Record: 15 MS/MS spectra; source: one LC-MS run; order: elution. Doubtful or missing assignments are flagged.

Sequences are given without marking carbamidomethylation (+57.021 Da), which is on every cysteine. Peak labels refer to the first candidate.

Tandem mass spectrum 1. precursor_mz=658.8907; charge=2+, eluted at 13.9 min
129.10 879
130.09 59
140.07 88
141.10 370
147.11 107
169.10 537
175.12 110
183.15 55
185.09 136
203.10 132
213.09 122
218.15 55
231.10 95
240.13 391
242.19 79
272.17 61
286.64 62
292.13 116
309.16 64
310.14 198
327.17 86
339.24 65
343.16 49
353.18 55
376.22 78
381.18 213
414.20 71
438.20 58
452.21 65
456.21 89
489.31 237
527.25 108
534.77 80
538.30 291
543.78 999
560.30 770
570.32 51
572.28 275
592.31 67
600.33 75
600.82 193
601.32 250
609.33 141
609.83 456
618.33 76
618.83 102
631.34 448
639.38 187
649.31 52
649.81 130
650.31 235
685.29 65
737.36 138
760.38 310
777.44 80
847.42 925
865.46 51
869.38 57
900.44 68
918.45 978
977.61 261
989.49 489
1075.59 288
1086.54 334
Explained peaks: 147.11 (y1 +K), 737.36 (y6), 865.46 (y7 +K), 1075.59 (y9 +PL), 538.30 (y9^2), 242.19 (b2 +KI), 339.24 (b3 +P), 129.10 (y1-H2O), 130.09 (y1-NH3), 639.38 (y6-H3PO4), 977.61 (y9-H3PO4), 489.31 (y9-H3PO4^2)
Ranking: {"KIPLKPS[Phospho]PTKK": "moderate", "KIPLKPSPT[Phospho]KK": "very weak"}
Neutral mass: 1315.767 Da
Probably co-isolated: ETPAASEAPSSAAK, 2+, precursor 658.82. Ions: 218.15 (y2), 231.10 (b2), 376.22 (y4), 560.30 (y6), 631.34 (y7), 760.38 (y8), 847.42 (y9), 918.45 (y10), 989.49 (y11), 1086.54 (y12)

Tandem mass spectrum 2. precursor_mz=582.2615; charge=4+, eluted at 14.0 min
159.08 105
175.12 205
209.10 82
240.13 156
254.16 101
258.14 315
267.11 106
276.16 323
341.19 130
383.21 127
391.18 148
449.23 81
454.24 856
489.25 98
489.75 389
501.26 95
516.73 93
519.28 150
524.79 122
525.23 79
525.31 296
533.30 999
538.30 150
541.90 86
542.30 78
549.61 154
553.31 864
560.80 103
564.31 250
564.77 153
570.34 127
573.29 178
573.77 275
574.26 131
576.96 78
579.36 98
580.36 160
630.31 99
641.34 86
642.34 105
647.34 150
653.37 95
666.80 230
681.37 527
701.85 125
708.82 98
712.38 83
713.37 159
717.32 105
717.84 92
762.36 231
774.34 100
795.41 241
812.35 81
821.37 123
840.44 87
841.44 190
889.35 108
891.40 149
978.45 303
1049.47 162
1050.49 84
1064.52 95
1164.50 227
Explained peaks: 276.16 (y2 +EK), 391.18 (y3 +D), 519.28 (y4 +K), 647.34 (y5 +Q), 762.36 (y6 +D), 891.40 (y7 +E), 978.45 (y8 +S), 1049.47 (y9 +A), 1164.50 (y10 +D), 254.16 (b2 +RP), 383.21 (b3 +E), 454.24 (b4 +A), 553.31 (b5 +V), 681.37 (b6 +Q), 341.19 (b6^2), 795.41 (b7 +N), 258.14 (y2-H2O), 501.26 (y4-H2O), 630.31 (y5-NH3), 516.73 (y9-NH3^2), 666.80 (y12-H3PO4^2), 717.32 (y13-H3PO4^2), 525.31 (a5), 653.37 (a6), 159.08 (internal AS)
Ranking: {"RPEAVQNTS[Phospho]VDASEDQKDEK": "strong", "RPEAVQNT[Phospho]SVDASEDQKDEK": "very weak"}
Precursor error: +2.0 ppm; Matched intensity: 51%; Cleavages seen: 15 of 19; Neutral mass: 2325.017 Da

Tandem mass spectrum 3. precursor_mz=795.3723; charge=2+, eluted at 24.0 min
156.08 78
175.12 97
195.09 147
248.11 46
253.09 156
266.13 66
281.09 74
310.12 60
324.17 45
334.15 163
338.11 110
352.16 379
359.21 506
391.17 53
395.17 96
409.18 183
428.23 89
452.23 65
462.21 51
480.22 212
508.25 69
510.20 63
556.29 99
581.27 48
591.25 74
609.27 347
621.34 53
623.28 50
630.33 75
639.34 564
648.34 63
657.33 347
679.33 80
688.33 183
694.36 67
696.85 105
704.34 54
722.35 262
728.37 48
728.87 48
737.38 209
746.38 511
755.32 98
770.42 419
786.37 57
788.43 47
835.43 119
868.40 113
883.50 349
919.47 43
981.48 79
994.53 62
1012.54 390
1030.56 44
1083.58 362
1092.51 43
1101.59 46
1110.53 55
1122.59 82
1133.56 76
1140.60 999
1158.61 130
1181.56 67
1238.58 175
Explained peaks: 175.12 (y1 +R), 359.21 (y3 +PS), 755.32 (y6 +TQS[Phospho]), 868.40 (y7 +I), 981.48 (y8 +I), 1110.53 (y9 +E), 1181.56 (y10 +A), 1238.58 (y11 +G), 688.33 (y12^2 +H), 352.16 (b3 +VDH), 409.18 (b4 +G), 480.22 (b5 +A), 609.27 (b6 +E), 722.35 (b7 +I), 835.43 (b8 +I), 428.23 (y4-H3PO4), 556.29 (y5-H3PO4), 657.33 (y6-H3PO4), 770.42 (y7-H3PO4), 883.50 (y8-H3PO4), 1012.54 (y9-H3PO4), 1092.51 (y9-H2O), 1083.58 (y10-H3PO4), 1140.60 (y11-H3PO4), 639.34 (y12-H3PO4^2), 679.33 (y12-H2O^2), 696.85 (y13-H3PO4^2), 334.15 (b3-H2O), 391.17 (b4-H2O), 462.21 (b5-H2O), 591.25 (b6-H2O), 704.34 (b7-H2O), 1133.56 (b11-H3PO4), 324.17 (a3), 452.23 (a5), 581.27 (a6), 694.36 (a7), 746.38 (precursor-H3PO4^2), 786.37 (precursor-H2O^2), 195.09 (internal HG), 253.09 (internal DH), 266.13 (internal HGA), 310.12 (internal DHG), 395.17 (internal HGAE), 510.20 (internal ITQS[Phospho])
Ranking: {"VDHGAEIITQS[Phospho]PSR": "very strong"}
Precursor error: +3.4 ppm; Matched intensity: 86%; Cleavages seen: 9 of 13; Neutral mass: 1588.730 Da

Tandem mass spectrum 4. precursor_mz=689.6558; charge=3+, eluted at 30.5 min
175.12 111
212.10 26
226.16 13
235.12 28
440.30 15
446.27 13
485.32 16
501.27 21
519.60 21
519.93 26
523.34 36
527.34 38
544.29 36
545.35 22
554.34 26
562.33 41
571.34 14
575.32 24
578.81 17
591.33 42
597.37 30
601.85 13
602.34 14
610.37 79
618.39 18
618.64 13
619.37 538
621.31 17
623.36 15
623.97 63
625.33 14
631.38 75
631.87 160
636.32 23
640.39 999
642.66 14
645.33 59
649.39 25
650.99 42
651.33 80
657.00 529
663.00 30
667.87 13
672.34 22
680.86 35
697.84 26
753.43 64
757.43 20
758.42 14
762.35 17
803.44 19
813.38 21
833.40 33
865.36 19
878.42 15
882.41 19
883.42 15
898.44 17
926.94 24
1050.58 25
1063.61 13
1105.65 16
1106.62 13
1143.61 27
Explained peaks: 175.12 (y1 +R), 446.27 (y4 +LSA), 575.32 (y5 +E), 803.44 (y7 +ID), 544.29 (y9^2 +QR), 813.38 (b7), 672.34 (y6-H2O), 578.81 (y10-H3PO4^2), 636.32 (y11-H3PO4^2), 882.41 (b8-H3PO4), 697.84 (b12-H3PO4^2), 762.35 (b13-H3PO4^2), 657.00 (precursor-H3PO4^3)
Ranking: {"VPTDREDS[Phospho]QRIDELSAR": "strong"}
Precursor error: +1.3 ppm; Matched intensity: 22%; Cleavages seen: 6 of 16; Neutral mass: 2065.946 Da

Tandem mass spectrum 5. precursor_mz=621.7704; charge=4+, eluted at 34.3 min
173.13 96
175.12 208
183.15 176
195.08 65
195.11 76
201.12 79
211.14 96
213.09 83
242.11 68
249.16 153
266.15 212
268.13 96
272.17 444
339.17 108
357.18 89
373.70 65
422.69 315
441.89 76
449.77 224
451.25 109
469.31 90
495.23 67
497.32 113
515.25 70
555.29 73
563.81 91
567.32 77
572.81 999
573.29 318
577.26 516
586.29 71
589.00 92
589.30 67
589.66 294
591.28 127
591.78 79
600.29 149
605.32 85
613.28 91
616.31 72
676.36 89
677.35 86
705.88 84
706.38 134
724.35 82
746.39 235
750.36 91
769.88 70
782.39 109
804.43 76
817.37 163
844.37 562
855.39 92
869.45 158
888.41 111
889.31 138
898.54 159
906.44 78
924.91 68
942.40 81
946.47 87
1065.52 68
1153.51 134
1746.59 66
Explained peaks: 175.12 (y1 +R), 272.17 (y2 +P), 942.40 (y8), 1153.51 (y10 +PN), 577.26 (y10^2), 889.31 (b7)
Ranking: {"KY[Phospho]SNSDNVETIPNSGHMEEPR": "moderate", "KYSNS[Phospho]DNVETIPNSGHMEEPR": "very weak", "KYS[Phospho]NSDNVETIPNSGHMEEPR": "very weak"}
Neutral mass: 2483.052 Da

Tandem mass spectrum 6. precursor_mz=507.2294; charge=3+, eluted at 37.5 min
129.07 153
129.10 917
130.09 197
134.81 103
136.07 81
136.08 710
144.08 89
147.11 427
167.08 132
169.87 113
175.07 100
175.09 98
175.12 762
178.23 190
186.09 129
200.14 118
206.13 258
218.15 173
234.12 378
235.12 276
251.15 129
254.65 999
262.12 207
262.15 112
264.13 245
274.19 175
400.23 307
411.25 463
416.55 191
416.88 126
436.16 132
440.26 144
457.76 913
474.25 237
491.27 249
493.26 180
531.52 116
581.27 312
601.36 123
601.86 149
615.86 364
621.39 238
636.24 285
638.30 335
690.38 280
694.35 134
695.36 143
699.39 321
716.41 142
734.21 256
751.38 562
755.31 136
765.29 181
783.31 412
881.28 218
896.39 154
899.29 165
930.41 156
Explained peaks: 175.12 (y1 +R), 274.19 (y2 +V), 411.25 (y3 +H), 206.13 (y3^2), 254.65 (y4^2 +P), 621.39 (y5 +L), 175.07 (b2 +SS), 899.29 (b8), 491.27 (y4-NH3), 734.21 (b7-H2O), 881.28 (b8-H2O)
Ranking: {"SSS[Phospho]HGDTFLPHVR": "moderate", "SS[Phospho]SHGDTFLPHVR": "very weak", "S[Phospho]SSHGDTFLPHVR": "very weak", "SSSHGDT[Phospho]FLPHVR": "very weak"}
Neutral mass: 1518.666 Da

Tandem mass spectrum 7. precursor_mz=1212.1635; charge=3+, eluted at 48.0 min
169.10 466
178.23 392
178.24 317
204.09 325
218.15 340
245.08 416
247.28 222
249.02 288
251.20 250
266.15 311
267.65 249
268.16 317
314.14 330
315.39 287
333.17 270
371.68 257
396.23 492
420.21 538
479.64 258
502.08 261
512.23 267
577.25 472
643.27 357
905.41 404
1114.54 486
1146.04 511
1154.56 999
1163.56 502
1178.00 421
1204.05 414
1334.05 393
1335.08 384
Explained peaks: 218.15 (y2 +AK), 333.17 (y3 +D), 577.25 (y5 +ED), 905.41 (y8 +EAK), 643.27 (b6), 1334.05 (y24-H3PO4^2)
Ranking: {"VMDEPAVQPSEPVS[Phospho]PSCDYDTETDEAKEDDAK": "very weak", "VMDEPAVQPSEPVSPS[Phospho]CDYDTETDEAKEDDAK": "very weak", "VMDEPAVQPSEPVSPSCDYDT[Phospho]ETDEAKEDDAK": "very weak", "VMDEPAVQPS[Phospho]EPVSPSCDYDTETDEAKEDDAK": "very weak"}
Neutral mass: 3633.469 Da

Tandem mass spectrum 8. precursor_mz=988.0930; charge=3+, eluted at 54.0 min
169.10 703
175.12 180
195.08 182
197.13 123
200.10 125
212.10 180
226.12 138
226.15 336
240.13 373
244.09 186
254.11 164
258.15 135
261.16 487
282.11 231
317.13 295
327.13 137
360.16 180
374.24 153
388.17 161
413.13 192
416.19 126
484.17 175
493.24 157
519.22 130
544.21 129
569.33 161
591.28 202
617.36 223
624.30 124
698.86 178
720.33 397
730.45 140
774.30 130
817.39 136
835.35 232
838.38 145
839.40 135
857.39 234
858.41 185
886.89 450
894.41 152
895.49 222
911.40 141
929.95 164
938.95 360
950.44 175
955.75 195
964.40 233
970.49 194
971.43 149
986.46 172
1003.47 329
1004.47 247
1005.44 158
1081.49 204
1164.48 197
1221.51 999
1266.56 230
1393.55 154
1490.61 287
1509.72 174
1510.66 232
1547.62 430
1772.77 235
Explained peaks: 261.16 (y3 +GGK), 374.24 (y4 +I), 617.36 (y6 +DK), 730.45 (y7 +L), 244.09 (b3 +GDA), 970.49 (b10), 1266.56 (y11-NH3), 698.86 (y13-H3PO4^2), 1547.62 (b15-H2O), 200.10 (internal AAG)
Ranking: {"GDAAGDKLELSEDS[Phospho]PNS[Phospho]EQELDKIGGK": "moderate", "GDAAGDKLELS[Phospho]EDSPNS[Phospho]EQELDKIGGK": "very weak", "GDAAGDKLELS[Phospho]EDS[Phospho]PNSEQELDKIGGK": "very weak"}
Neutral mass: 2961.257 Da

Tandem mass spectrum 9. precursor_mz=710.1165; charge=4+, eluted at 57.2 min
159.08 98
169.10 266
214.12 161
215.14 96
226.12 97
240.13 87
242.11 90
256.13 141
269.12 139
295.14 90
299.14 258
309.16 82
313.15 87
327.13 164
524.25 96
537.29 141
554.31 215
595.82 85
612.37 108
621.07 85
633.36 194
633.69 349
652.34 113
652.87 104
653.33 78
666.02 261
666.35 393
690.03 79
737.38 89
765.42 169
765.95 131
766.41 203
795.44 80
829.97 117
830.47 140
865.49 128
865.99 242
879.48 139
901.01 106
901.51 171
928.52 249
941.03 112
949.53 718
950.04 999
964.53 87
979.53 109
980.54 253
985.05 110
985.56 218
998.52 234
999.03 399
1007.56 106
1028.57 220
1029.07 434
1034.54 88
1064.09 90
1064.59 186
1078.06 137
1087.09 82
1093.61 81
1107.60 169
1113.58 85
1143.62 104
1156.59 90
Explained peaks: 1107.60 (y9), 554.31 (y9^2), 998.52 (y17^2), 666.02 (y17^3), 1156.59 (y21^2), 214.12 (b3 +AAA), 595.82 (y10-H3PO4^2), 829.97 (y14-H3PO4^2), 865.49 (y15-H3PO4^2), 901.01 (y16-H3PO4^2), 949.53 (y17-H3PO4^2), 985.05 (y18-H3PO4^2), 1028.57 (y19-H3PO4^2), 1064.09 (y20-H3PO4^2), 226.12 (internal GPA), 240.13 (internal APA), 242.11 (internal SGP), 256.13 (internal PAS), 313.15 (internal ASGP), 666.35 (y17^3 13C), 830.47 (y14-H3PO4^2 13C), 865.99 (y15-H3PO4^2 13C), 901.51 (y16-H3PO4^2 13C), 950.04 (y17-H3PO4^2 13C), 985.56 (y18-H3PO4^2 13C), 999.03 (y17^2 13C), 1029.07 (y19-H3PO4^2 13C), 1064.59 (y20-H3PO4^2 13C)
Ranking: {"AAASGPASASAPAAEILLT[Phospho]PAREERPPR": "strong"}
Precursor error: +4.8 ppm; Matched intensity: 57%; Cleavages seen: 4 of 27; Neutral mass: 2836.437 Da

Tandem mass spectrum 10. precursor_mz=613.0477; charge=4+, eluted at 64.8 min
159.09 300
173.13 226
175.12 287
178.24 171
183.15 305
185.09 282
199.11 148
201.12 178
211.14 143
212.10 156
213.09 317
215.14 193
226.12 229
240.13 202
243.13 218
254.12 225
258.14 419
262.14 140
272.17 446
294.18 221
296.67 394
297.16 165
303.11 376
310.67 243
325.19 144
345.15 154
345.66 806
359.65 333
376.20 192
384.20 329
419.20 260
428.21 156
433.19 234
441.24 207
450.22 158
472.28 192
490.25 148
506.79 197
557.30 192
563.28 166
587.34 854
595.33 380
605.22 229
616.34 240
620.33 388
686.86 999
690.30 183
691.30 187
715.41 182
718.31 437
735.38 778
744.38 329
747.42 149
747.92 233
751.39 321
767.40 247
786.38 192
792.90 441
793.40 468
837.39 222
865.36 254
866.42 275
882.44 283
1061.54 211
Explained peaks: 587.34 (y5), 294.18 (y5^2), 686.86 (y12^2), 744.38 (y13^2 +D), 792.90 (y14^2 +P), 866.42 (y15^2 +F), 605.22 (b5), 303.11 (b5^2), 718.31 (b6 +I), 359.65 (b6^2), 865.36 (b7 +F), 433.19 (b7^2), 258.14 (y2-H2O), 472.28 (y4-H2O), 735.38 (y13-H2O^2), 450.22 (b4-H3PO4), 254.12 (b5-H3PO4^2), 620.33 (b6-H3PO4), 310.67 (b6-H3PO4^2), 767.40 (b7-H3PO4), 384.20 (b7-H3PO4^2), 490.25 (b9-H3PO4^2), 690.30 (a6), 185.09 (internal PS), 199.11 (internal PT), 213.09 (internal PD), 215.14 (internal TI), 243.13 (internal IE), 325.19 (internal QVP), 428.21 (internal DPSK), 793.40 (y14^2 13C)
Ranking: {"SRS[Phospho]HGIFPDPSKDMQVPTIEK": "weak", "S[Phospho]RSHGIFPDPSKDMQVPTIEK": "very weak"}
Neutral mass: 2448.162 Da

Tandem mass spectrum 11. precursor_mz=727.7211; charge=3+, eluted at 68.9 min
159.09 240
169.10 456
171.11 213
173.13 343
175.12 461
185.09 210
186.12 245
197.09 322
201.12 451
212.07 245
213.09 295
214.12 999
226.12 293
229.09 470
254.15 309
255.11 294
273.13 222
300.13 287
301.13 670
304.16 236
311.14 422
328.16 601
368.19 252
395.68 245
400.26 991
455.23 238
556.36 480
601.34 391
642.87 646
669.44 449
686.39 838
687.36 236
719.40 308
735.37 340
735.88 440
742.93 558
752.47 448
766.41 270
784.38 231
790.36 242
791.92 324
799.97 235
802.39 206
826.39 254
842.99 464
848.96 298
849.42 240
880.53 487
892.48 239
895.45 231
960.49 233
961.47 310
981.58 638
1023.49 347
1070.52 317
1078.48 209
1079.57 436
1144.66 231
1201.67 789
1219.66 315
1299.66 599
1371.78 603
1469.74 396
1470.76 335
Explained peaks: 400.26 (y4), 556.36 (y5 +R), 669.44 (y6 +L), 1079.57 (y9 +TQT[Phospho]), 1299.66 (y11 +GY), 1469.74 (y13 +GL), 735.37 (y13^2), 791.92 (y14^2 +I), 214.12 (b2 +VN), 328.16 (b3 +N), 752.47 (y7-H3PO4), 880.53 (y8-H3PO4), 960.49 (y8-H2O), 961.47 (y8-NH3), 981.58 (y9-H3PO4), 1144.66 (y10-H3PO4), 1201.67 (y11-H3PO4), 601.34 (y11-H3PO4^2), 1371.78 (y13-H3PO4), 686.39 (y13-H3PO4^2), 742.93 (y14-H3PO4^2), 842.99 (y16-H3PO4^2), 197.09 (b2-NH3), 311.14 (b3-NH3), 186.12 (a2), 171.11 (internal IG), 173.13 (internal SL-CO), 201.12 (internal SL), 229.09 (internal NN), 254.15 (internal PGV), 300.13 (internal NNA)
Ranking: {"VNNASLIGLGYTQT[Phospho]LRPGVK": "very strong"}
Precursor error: +2.7 ppm; Matched intensity: 60%; Cleavages seen: 9 of 19; Neutral mass: 2180.141 Da

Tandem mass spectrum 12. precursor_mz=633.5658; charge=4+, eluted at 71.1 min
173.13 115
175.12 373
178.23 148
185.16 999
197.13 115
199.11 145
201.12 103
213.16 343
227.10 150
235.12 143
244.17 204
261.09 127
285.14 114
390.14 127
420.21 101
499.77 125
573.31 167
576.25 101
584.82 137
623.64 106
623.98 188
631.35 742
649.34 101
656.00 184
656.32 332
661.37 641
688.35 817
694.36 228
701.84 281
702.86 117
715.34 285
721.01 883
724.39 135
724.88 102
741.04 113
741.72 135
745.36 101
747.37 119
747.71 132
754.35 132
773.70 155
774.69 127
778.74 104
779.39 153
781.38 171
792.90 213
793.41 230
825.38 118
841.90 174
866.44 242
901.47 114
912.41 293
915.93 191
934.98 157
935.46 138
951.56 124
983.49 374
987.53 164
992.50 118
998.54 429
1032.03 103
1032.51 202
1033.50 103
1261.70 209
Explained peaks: 175.12 (y1 +R), 661.37 (y5), 841.90 (y13^2), 721.01 (y17^3), 773.70 (y19^3 +SA), 213.16 (b2 +VL), 724.39 (y12-H3PO4^2), 792.90 (y13-H3PO4^2), 866.44 (y14-H3PO4^2), 983.49 (y16-H3PO4^2), 1032.03 (y17-H3PO4^2), 701.84 (b13-NH3^2), 185.16 (a2), 793.41 (y13-H3PO4^2 13C)
Ranking: {"VLSAPPHFHFGQTNRT[Phospho]PEFLR": "moderate", "VLSAPPHFHFGQT[Phospho]NRTPEFLR": "very weak"}
Neutral mass: 2530.234 Da

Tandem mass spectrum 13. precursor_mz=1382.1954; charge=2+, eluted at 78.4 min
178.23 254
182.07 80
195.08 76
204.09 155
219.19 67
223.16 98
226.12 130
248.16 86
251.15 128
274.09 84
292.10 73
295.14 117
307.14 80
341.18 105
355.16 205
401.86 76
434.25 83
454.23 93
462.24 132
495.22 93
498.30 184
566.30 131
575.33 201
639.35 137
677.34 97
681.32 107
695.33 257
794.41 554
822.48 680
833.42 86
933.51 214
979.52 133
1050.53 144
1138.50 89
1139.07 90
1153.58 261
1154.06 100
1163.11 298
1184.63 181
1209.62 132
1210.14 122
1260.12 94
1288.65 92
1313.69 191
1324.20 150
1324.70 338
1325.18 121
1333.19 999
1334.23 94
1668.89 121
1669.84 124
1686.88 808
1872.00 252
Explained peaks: 248.16 (y2 +TK), 498.30 (y4 +HI), 822.48 (y7 +PNL), 1184.63 (y10 +SFQ), 1313.69 (y11 +E), 1686.88 (y14 +PYL), 1872.00 (y16 +GK), 1163.11 (y20^2), 933.51 (y8-NH3), 1668.89 (y14-H2O), 1669.84 (y14-NH3), 341.18 (b4-H3PO4), 566.30 (b6-H3PO4), 695.33 (b7-H3PO4), 794.41 (b8-H3PO4), 979.52 (b10-H3PO4), 1209.62 (b22-H3PO4^2), 1333.19 (precursor-H3PO4^2), 223.16 (internal LH-CO), 226.12 (internal PQ), 251.15 (internal LH), 355.16 (internal PQE), 454.23 (internal PQEV), 462.24 (internal PNLH), 575.33 (internal PNLHI), 639.35 (internal PQEVGK)
Ranking: {"LSAS[Phospho]PQEVGKPYLESFQPNLHITK": "moderate", "LS[Phospho]ASPQEVGKPYLESFQPNLHITK": "very weak"}
Neutral mass: 2762.376 Da

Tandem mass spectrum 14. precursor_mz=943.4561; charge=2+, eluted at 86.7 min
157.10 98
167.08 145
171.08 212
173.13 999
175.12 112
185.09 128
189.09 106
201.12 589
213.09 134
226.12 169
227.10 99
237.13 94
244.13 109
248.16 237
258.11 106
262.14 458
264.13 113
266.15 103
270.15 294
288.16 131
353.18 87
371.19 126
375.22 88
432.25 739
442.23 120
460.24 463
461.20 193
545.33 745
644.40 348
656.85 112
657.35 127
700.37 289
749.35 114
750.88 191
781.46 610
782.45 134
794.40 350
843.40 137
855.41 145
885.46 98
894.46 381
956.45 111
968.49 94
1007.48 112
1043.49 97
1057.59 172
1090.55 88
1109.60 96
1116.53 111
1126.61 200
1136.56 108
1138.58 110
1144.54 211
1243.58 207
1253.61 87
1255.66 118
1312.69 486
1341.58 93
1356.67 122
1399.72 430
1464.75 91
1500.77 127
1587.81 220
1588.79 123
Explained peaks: 262.14 (y2 +DK), 375.22 (y3 +L), 432.25 (y4 +G), 545.33 (y5 +L), 644.40 (y6 +V), 781.46 (y7 +H), 749.35 (y13^2), 843.40 (y15^2 +ST), 201.12 (b2 +SL), 288.16 (b3 +S), 1341.58 (b12), 244.13 (y2-H2O), 1255.66 (y11-H3PO4), 1312.69 (y12-H3PO4), 656.85 (y12-H3PO4^2), 1399.72 (y13-H3PO4), 700.37 (y13-H3PO4^2), 1500.77 (y14-H3PO4), 750.88 (y14-H3PO4^2), 1587.81 (y15-H3PO4), 794.40 (y15-H3PO4^2), 270.15 (b3-H2O), 371.19 (b4-H2O), 1356.67 (b13-H3PO4), 173.13 (a2), 894.46 (precursor-H3PO4^2), 171.08 (internal ST-H2O), 189.09 (internal ST), 237.13 (internal HV), 657.35 (y12-H3PO4^2 13C)
Ranking: {"SLSTSGES[Phospho]LYHVLGLDK": "very strong"}
Precursor error: +5.6 ppm; Matched intensity: 66%; Cleavages seen: 9 of 16; Neutral mass: 1884.898 Da

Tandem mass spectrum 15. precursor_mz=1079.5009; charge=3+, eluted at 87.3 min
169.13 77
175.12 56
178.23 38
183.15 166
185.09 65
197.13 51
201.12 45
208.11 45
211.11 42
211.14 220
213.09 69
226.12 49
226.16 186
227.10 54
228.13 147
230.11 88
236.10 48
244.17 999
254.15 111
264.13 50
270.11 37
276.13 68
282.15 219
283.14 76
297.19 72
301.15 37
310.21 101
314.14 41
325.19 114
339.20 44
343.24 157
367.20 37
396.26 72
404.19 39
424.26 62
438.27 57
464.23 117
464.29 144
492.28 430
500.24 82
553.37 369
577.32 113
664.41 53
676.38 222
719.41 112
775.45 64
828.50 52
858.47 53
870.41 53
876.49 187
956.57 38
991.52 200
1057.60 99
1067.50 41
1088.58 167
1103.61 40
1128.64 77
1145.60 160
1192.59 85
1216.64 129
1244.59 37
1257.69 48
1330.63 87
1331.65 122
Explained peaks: 244.17 (y2 +PK), 343.24 (y3 +V), 553.37 (y5 +PI), 828.50 (y7 +FQ), 956.57 (y8 +Q), 1057.60 (y9 +T), 1128.64 (y10 +A), 1257.69 (y11 +E), 228.13 (b2 +VQ), 325.19 (b3 +P), 719.41 (b7), 1103.61 (b11), 226.16 (y2-H2O), 664.41 (y6-NH3), 211.11 (b2-NH3), 297.19 (a3), 264.13 (internal PPS-H2O), 282.15 (internal PPS), 301.15 (internal ATQ), 310.21 (internal PIV), 339.20 (internal QPI), 404.19 (internal QFQ), 438.27 (internal QPIV), 492.28 (internal PPSPL), 500.24 (internal PSSID)
Ranking: {"VQPPSPLPSSIDSNS[Phospho]S[Phospho]PEEATQFQPIVPK": "weak", "VQPPSPLPSSIDS[Phospho]NSS[Phospho]PEEATQFQPIVPK": "very weak", "VQPPSPLPSSIDS[Phospho]NS[Phospho]SPEEATQFQPIVPK": "very weak", "VQPPSPLPS[Phospho]SIDSNSS[Phospho]PEEATQFQPIVPK": "very weak"}
Neutral mass: 3235.481 Da

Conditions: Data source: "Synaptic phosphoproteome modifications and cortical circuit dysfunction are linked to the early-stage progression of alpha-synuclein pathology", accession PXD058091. The sample material stems from Mus musculus. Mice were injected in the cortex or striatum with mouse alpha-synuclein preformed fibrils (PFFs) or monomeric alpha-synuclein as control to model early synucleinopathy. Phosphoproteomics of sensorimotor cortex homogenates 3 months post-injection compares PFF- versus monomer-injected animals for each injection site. Experimental condition: strain: C57; material: sensorimotor cortex homogenate; treatment: monomeric alpha-synuclein (control); time: 3 months post-injection; extract: phosphopeptide enrichment (PolyMAC). The sample was digested using trypsin. Instrument and fragmentation method: Orbitrap Fusion Lumos, HCD.